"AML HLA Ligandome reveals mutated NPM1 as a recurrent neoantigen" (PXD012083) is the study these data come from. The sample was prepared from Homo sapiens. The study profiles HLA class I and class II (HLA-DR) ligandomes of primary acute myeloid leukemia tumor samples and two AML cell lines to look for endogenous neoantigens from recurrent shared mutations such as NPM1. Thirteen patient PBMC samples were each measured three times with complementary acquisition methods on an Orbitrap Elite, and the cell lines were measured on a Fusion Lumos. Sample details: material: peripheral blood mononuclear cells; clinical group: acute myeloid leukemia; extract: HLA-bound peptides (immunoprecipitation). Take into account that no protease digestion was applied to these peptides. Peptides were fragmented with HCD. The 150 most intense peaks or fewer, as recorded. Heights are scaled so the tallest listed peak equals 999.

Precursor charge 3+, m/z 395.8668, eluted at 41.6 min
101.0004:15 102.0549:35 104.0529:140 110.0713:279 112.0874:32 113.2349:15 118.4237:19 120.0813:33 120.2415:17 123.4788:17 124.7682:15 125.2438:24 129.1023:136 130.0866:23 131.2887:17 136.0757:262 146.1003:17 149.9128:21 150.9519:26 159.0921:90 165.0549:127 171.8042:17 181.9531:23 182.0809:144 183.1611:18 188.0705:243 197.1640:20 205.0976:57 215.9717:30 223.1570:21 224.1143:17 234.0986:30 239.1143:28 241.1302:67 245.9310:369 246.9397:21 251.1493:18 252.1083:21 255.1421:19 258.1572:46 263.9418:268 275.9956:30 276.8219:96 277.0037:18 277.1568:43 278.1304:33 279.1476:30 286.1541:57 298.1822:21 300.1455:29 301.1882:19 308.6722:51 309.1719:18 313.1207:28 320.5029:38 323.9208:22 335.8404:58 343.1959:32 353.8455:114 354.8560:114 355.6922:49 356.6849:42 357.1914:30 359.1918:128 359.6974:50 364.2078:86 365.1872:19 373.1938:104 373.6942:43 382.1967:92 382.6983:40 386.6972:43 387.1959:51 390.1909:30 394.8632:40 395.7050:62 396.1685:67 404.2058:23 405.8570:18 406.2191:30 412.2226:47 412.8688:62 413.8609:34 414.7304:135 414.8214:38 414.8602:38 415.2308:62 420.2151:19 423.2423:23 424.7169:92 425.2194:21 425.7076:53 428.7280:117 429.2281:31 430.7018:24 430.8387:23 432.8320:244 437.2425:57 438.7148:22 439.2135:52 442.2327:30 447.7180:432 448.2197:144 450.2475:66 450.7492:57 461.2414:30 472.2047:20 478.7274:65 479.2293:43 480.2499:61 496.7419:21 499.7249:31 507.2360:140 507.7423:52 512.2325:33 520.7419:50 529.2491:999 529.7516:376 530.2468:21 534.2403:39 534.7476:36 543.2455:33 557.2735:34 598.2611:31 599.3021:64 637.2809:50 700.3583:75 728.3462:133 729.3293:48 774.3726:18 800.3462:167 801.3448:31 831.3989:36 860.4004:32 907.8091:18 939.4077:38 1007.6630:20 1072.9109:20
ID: KTRAMREMY 0.99
Modified residues: none
Monoisotopic mass: 1184.5794 Da
Mass error: -0.7 ppm
Matched intensity: 30%
Cleavages seen: 6 of 8
From protein: Proline-rich protein 12 (PRR12, Q9ULL5)
Organism: Homo sapiens
Measured neutral mass: 1184.579 Da
Residues the ladder does not order: A4-M5, R6-E7
Fragment matches:
y8^2+ 529.2491
y8^2+ M+1 529.7516
Y immonium 136.0757
y6 800.3462
y1 182.0809
M immonium 104.0529
b7-17^2+ 428.7280
b6-17^2+ 364.2078
y7^2+ 478.7274
b7^2+ 437.2425
b5-17^2+ 286.1541
y8-17^2+ 520.7419
y7^2+ M+1 479.2293
y7-17 939.4077
E immonium 102.0549
R-17 immonium 112.0874
y4 598.2611
b7-17^2+ M+1 429.2281
y6 M+1 801.3448
precursor-17^3+ 390.1909
y2 313.1207